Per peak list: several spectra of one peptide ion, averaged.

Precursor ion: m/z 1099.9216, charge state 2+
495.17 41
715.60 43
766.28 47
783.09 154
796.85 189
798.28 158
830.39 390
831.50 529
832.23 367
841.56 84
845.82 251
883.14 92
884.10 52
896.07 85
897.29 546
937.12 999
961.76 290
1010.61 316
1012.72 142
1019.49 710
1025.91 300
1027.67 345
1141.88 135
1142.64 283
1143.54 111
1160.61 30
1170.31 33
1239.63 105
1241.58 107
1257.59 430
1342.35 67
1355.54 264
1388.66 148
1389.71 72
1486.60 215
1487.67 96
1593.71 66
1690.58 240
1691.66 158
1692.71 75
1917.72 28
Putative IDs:
1. [+42.0106]-K[+42.0106]EEKEES[+79.9663]DDDMGFSLFE, probability 65%
2. [+42.0106]-KEEK[+42.0106]EES[+79.9663]DDDMGFSLFE, probability 20%
Labelled peaks under the best match: 495.17 = y4; 830.39 = y7; 1342.35 = y11

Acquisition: Source species: Arabidopsis thaliana. Peptide fragmentation: CID. Fragment masses are of low resolution, good to about 0.5 m/z.